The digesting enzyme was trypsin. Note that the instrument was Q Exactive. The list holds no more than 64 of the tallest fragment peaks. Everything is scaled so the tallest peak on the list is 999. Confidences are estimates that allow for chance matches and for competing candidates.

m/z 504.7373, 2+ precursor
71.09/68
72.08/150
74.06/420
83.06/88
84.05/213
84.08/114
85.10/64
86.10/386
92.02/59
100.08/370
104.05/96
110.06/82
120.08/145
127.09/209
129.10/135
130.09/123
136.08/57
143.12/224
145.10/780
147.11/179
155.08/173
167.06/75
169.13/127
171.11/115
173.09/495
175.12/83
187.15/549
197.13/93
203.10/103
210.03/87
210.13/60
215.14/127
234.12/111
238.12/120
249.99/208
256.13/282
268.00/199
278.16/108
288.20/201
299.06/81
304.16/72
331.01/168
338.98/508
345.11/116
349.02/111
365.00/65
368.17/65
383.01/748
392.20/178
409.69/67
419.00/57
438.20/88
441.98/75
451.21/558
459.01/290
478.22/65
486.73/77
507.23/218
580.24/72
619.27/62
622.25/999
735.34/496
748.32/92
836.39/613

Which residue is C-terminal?
That is lysine (K).

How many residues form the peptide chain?
Residues: 9.

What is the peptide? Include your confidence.
ATTIDDNMK
Assignment confidence: very high, 99%

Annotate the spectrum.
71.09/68 none
72.08/150 none
74.06/420 T immonium
83.06/88 none
84.05/213 none
84.08/114 K-NH3 immonium
85.10/64 none
86.10/386 L/I immonium
92.02/59 none
100.08/370 none
104.05/96 M immonium
110.06/82 none
120.08/145 none
127.09/209 none
129.10/135 y1-H2O
130.09/123 y1-NH3
136.08/57 none
143.12/224 none
145.10/780 a2
147.11/179 y1
155.08/173 b2-H2O
167.06/75 none
169.13/127 none
171.11/115 none
173.09/495 b2
175.12/83 none
187.15/549 none
197.13/93 none
203.10/103 none
210.03/87 none
210.13/60 none
215.14/127 none
234.12/111 none
238.12/120 none
249.99/208 none
256.13/282 b3-H2O
268.00/199 none
278.16/108 y2
288.20/201 none
299.06/81 none
304.16/72 none
331.01/168 none
338.98/508 none
345.11/116 int(DDN)
349.02/111 none
365.00/65 none
368.17/65 y6 2+
383.01/748 none
392.20/178 y3
409.69/67 y7-H2O 2+
419.00/57 none
438.20/88 none
441.98/75 none
451.21/558 none
459.01/290 none
478.22/65 none
486.73/77 none
507.23/218 y4
580.24/72 none
619.27/62 none
622.25/999 y5
735.34/496 y6
748.32/92 none
836.39/613 y7

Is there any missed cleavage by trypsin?
No site was missed.

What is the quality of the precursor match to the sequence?
We calculate m/z 504.7370, so the error is +0.7 ppm.